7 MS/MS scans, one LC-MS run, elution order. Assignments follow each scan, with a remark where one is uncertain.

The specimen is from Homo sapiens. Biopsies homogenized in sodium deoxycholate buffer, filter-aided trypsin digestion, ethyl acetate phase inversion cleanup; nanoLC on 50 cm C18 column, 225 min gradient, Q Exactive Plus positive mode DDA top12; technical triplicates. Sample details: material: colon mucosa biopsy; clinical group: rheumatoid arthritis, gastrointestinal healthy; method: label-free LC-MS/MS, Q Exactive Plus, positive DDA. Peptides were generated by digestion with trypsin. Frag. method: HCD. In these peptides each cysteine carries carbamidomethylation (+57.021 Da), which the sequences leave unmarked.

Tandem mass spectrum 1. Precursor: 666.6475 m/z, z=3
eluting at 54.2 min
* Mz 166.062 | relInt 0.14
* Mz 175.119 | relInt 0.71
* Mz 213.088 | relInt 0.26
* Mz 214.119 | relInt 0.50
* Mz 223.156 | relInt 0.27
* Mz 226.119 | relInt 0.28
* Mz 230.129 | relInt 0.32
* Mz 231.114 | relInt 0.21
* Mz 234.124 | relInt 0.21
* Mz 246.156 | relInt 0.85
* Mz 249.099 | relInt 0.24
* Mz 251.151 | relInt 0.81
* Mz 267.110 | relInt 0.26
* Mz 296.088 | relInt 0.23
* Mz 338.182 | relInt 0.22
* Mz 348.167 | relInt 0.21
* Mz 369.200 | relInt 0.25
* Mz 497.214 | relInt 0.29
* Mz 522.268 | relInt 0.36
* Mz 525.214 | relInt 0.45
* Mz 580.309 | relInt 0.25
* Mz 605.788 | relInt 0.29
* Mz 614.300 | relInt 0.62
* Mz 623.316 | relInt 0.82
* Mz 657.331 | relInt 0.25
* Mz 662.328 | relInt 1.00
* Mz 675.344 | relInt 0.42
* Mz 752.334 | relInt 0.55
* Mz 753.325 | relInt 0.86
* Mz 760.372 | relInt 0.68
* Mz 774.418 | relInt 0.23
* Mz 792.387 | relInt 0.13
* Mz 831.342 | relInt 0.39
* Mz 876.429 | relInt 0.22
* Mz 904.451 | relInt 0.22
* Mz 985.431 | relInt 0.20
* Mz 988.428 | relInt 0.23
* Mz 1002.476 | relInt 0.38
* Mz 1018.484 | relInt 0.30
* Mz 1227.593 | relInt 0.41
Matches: {"QFEHLDPQNQHTFEAR picked at isotope +1": "very likely"}
Explained intensity: 59%
Source protein: Nucleobindin-1 (NUCB1, Q02818)
Stretches of unproven order: Q1-D6, P7-Q8, N9-Q10, F13-E14
Peak identities: b6-17 = 753.325, y2 = 246.156, y5 = 623.316, int HL = 251.151, y1 = 175.119, y6 = 760.372, y10^2 = 614.300, b6-18 = 752.334, b4-17 = 525.214, y10 = 1227.593, y8 = 1002.476, y4 = 522.268, y10-17^2 = 605.788, int PQ = 226.119, int HL-28 = 223.156, int EH = 267.110, int DP = 213.088, int EH-18 = 249.099

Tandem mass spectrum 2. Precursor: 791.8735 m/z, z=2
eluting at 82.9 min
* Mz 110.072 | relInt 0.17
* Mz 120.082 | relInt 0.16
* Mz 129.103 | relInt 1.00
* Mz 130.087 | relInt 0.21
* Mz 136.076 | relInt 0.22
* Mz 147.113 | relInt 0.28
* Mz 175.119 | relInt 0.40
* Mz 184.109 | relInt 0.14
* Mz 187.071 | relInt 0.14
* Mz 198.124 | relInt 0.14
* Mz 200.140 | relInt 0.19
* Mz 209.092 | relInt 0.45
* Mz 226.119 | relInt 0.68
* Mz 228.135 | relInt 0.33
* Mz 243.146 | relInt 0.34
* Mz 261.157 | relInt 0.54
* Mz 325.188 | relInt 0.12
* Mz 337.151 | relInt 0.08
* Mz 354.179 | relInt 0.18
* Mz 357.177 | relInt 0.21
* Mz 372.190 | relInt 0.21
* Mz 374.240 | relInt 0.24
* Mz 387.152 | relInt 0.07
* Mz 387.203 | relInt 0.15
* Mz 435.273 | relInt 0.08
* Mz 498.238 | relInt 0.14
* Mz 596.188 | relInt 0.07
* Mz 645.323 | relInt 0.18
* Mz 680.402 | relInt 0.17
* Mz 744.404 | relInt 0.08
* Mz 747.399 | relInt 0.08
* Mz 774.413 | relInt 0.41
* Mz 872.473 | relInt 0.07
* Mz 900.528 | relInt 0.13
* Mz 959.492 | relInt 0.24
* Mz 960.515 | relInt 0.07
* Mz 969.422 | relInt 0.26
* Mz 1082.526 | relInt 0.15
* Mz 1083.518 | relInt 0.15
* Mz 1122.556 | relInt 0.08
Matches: {"NKEQLSDMMMINK picked at isotope +1": "very likely", "NKEQ(deam)LSDMMMINK": "long shot"}
Explained intensity: 44%
Source protein: Ras GTPase-activating-like protein IQGAP1 (IQGAP1, P46940)
Stretches of unproven order: N1-K2, Q4-L5, S6-M10
Peak identities for the first candidate: y1-18 = 129.103, b2-17 = 226.119, y2 = 261.157, b2 = 243.146, y1 = 147.113, y8 = 969.422, y3 = 374.240, b3 = 372.190, y1-17 = 130.087, b3-18 = 354.179

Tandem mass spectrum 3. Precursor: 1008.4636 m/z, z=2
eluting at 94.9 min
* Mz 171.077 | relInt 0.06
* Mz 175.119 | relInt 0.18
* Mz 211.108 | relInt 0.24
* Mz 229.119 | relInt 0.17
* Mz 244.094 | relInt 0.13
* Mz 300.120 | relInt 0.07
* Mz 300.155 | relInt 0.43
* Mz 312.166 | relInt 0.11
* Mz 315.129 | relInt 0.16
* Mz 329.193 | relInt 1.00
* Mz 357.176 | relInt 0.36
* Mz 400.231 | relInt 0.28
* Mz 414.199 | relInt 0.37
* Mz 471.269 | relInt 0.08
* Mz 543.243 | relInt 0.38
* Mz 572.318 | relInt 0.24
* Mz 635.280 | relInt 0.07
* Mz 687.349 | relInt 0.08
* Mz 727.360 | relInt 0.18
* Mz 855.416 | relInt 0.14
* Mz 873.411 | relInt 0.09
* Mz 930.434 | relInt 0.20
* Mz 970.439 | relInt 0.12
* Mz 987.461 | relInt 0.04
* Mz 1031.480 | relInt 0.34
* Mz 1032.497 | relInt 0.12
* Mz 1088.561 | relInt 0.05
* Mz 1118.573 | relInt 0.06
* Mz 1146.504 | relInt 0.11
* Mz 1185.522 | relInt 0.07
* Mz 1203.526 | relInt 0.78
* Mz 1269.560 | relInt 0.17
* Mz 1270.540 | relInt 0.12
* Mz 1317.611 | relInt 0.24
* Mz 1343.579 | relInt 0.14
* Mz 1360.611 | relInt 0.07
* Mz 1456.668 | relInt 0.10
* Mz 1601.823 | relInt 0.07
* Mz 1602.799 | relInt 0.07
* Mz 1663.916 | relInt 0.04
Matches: {"(carb)-SVAGGEIRGDTGGEDTAAPGR": "very likely"}
Explained intensity: 60%
Source protein: dCTP pyrophosphatase 1 (DCTPP1, Q9H773)
Stretches of unproven order: S1-R8, G13-E14, P19-G20
Peak identities: y3 = 329.193, y13 = 1203.526, int GEI = 300.155, int GGEI = 357.176, y11 = 1031.480, y4 = 400.231, y6 = 572.318, y10 = 930.434, y1 = 175.119, int AGGE = 315.129, int GGE = 244.094, y12 = 1146.504, y3-17 = 312.166, y9 = 873.411, y7 = 687.349, y5 = 471.269, y13-18 = 1185.522

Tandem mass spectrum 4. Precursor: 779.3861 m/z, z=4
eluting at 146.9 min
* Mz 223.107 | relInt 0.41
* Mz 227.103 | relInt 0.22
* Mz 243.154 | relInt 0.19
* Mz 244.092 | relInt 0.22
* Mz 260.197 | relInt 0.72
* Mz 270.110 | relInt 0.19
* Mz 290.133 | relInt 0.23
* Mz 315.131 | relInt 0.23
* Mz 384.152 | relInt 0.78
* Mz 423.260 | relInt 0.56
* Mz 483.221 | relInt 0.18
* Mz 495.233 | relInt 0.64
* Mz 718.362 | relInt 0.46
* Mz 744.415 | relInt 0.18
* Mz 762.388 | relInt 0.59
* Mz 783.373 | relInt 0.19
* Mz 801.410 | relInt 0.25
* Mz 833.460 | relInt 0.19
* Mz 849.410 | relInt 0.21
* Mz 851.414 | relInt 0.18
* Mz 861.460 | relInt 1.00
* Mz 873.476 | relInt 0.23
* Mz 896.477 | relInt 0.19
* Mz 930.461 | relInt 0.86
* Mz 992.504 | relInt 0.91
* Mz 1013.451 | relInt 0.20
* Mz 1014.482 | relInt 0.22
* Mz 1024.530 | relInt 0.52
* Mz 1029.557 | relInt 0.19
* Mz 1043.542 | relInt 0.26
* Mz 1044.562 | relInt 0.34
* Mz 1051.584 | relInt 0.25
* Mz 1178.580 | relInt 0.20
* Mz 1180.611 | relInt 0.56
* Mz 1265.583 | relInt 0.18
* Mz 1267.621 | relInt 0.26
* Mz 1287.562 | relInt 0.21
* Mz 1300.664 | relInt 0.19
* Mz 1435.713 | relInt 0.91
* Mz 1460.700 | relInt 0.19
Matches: {"DKNHPAVVMWSVANEPASHLESAGYYLK picked at isotope +1": "very likely"}
Explained intensity: 61%
Source protein: Beta-glucuronidase (GUSB, P08236)
Stretches of unproven order: D1-H4, P5-V7, S11-A13, N14-A17, S22-Y25, L27-K28
Peak identities: b8 = 861.460, b13 = 1435.713, b9 = 992.504, y8 = 930.461, y2 = 260.197, b4 = 495.233, b7 = 762.388, y3 = 423.260, y10 = 1180.611, b13^2 = 718.362, y9 = 1043.542, y11 = 1267.621, y7 = 801.410, int ANE = 315.131, int NE = 244.092, b2-17 = 227.103, b10 = 1178.580, a8 = 833.460

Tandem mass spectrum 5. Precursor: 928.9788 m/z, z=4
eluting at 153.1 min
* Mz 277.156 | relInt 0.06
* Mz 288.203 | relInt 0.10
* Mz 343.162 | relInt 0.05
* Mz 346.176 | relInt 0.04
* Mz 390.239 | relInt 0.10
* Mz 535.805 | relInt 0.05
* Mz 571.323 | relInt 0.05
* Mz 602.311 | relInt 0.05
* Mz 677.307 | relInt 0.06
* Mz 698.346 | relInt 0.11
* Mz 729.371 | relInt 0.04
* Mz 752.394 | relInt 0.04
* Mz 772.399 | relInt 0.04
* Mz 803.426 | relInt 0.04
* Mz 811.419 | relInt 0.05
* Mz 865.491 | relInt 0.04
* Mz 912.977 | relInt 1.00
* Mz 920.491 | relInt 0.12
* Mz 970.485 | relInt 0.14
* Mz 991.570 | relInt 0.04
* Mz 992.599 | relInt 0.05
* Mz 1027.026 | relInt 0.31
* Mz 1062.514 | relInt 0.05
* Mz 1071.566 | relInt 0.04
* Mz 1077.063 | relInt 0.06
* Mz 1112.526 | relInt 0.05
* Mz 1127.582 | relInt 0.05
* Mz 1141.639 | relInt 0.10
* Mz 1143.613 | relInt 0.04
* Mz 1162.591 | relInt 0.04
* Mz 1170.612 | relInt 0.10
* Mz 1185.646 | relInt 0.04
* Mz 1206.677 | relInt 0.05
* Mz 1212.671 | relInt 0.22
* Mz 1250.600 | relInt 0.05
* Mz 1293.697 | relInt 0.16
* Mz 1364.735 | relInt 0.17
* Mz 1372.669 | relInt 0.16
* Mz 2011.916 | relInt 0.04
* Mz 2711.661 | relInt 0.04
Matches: {"LYLVRPEQAAACSTVLDPNVLVTCNRPEQEIR picked at isotope +1": "very likely"}
Explained intensity: 57%
Source protein: Ephrin-B1 (EFNB1, P98172)
Stretches of unproven order: L1-Y2, V4-A9, S13-V15, P18-E30, I31-R32
Peak identities: y15^2 = 912.977, y17^2 = 1027.026, b11 = 1212.671, y16^2 = 970.485, b3 = 390.239, b10 = 1141.639, y20^2 = 1170.612, y2 = 288.203, b2 = 277.156, b10^2 = 571.323, y21^2 = 1250.600, b9^2 = 535.805

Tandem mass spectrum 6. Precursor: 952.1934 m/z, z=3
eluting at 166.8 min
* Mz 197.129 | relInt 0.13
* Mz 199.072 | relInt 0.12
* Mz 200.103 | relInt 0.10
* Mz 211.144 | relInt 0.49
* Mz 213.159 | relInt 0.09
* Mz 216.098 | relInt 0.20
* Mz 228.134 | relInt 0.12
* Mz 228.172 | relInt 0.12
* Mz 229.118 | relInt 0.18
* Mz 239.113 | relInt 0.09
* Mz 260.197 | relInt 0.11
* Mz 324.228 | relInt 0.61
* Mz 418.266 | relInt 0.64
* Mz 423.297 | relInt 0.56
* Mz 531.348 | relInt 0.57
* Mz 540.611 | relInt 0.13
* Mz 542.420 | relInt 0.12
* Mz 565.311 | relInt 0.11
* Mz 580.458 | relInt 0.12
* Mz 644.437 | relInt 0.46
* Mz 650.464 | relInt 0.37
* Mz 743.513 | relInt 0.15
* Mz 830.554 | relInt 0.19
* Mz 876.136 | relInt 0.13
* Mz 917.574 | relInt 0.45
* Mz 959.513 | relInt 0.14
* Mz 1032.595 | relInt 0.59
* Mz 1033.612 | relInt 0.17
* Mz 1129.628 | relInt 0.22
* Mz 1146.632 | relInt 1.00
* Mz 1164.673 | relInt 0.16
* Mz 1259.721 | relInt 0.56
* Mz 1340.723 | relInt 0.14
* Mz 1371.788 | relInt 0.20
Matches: {"KVPILVAQEGESSQQLNDSSVIISALK picked at isotope +1": "very likely"}
Explained intensity: 83%
Source protein: Prostaglandin E synthase 2 (PTGES2, Q9H7Z7)
Stretches of unproven order: K1-V2, P3-V6, A7-E11, S12-Q15, S24-A25, L26-K27
Peak identities: y11 = 1146.632, y4 = 418.266, int PIL = 324.228, y10 = 1032.595, y5 = 531.348, y12 = 1259.721, int VPIL = 423.297, b2-17 = 211.144, y6 = 644.437, y9 = 917.574, b6 = 650.464, y11-17 = 1129.628, int SQ = 216.098, b11 = 1164.673, y7 = 743.513, y25^3 = 876.136, int VP = 197.129, b2 = 228.172, int LN = 228.134, y2 = 260.197, y11-17^2 = 565.311, int AQ = 200.103, int LV = 213.159

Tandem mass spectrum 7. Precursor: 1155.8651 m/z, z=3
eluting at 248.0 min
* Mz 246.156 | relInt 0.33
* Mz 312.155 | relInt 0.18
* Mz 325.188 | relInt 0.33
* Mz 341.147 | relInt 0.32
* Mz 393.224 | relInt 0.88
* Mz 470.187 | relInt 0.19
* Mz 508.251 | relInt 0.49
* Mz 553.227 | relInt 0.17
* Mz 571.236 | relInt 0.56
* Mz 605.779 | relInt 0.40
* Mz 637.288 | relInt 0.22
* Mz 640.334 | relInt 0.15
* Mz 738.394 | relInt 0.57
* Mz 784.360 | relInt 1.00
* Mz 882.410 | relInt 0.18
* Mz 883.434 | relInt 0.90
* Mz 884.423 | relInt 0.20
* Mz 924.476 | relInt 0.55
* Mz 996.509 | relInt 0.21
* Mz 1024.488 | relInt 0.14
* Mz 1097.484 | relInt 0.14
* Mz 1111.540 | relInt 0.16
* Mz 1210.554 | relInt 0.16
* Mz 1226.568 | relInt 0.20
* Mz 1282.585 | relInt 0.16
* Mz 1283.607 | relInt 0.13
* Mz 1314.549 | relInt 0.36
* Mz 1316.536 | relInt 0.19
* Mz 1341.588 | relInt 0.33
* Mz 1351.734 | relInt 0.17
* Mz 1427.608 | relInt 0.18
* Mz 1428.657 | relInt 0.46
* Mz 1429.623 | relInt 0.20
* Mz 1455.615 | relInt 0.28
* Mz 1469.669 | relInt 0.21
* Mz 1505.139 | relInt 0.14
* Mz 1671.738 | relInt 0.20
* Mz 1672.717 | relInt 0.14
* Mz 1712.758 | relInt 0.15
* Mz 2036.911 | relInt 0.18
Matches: {"EVPEN(deam)ETPVDTNLIELDTNDDDIVFEDFAR": "long shot", "EVPENETPVDTN(deam)LIELDTNDDDIVFEDFAR": "long shot", "EVPENETPVDTNLIELDTN(deam)DDDIVFEDFAR": "long shot", "EVPENETPVDTNLIELDTNDDDIVFEDFAR picked at isotope +1": "long shot"}
Source protein: Beta-arrestin-1 (ARRB1, P49407)
Peak identities for the first candidate: y6 = 784.360, y7 = 883.434, y3 = 393.224, y4 = 508.251, y2 = 246.156, y11 = 1341.588, y12 = 1455.615, y5 = 637.288, y8 = 996.509, y10 = 1226.568, y14 = 1671.738, int PVD = 312.155, y9 = 1111.540